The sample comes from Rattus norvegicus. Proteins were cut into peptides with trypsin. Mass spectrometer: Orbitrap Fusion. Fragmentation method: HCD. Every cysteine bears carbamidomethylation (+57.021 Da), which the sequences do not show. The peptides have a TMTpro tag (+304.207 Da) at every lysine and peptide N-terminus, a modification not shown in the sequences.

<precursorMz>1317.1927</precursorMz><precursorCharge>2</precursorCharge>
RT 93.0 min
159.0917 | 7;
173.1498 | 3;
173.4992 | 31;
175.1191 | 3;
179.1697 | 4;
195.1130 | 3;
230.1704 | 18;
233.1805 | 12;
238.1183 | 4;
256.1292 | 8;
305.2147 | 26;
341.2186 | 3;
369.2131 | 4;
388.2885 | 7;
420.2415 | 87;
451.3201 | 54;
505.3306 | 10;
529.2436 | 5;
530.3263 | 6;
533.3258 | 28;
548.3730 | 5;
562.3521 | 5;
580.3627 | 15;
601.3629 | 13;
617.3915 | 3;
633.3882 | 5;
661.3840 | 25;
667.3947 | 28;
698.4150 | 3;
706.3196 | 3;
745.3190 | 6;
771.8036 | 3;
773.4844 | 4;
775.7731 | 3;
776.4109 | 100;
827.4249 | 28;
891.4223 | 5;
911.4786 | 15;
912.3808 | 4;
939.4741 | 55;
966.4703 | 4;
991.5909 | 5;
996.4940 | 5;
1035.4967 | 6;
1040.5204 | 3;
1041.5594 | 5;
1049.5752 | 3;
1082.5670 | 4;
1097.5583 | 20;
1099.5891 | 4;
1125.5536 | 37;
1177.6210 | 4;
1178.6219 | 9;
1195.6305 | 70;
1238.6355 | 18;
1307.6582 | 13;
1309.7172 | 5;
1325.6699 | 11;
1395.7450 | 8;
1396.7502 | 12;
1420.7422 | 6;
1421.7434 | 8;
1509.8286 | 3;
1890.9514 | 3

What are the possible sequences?
DIQDYWISLPGTLCSEK (confidence 0.99)

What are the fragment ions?
m/z 159.0917: imm(W)
m/z 238.1183: internal PGT-H2O
m/z 256.1292: internal PGT
m/z 305.2147: whole tag
m/z 369.2131: internal LPGT
m/z 420.2415: b_1
m/z 451.3201: y_1
m/z 505.3306: a_2
m/z 529.2436: internal PGTLC
m/z 533.3258: b_2
m/z 562.3521: y_2-H2O
m/z 580.3627: y_2
m/z 633.3882: a_3
m/z 661.3840: b_3
m/z 667.3947: y_3
m/z 776.4109: b_4
m/z 827.4249: y_4
m/z 911.4786: a_5
m/z 939.4741: b_5
m/z 1041.5594: y_6
m/z 1097.5583: a_6
m/z 1125.5536: b_6
m/z 1177.6210: y_8-H2O
m/z 1195.6305: y_8
m/z 1238.6355: b_7
m/z 1307.6582: b_8-H2O
m/z 1325.6699: b_8
m/z 1395.7450: y_10
m/z 1396.7502: y_10 isotope
m/z 1420.7422: b_9-H2O
m/z 1421.7434: b_9-H2O isotope

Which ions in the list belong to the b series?
b1, b2, b3, b4, b5, b6, b7 and b8.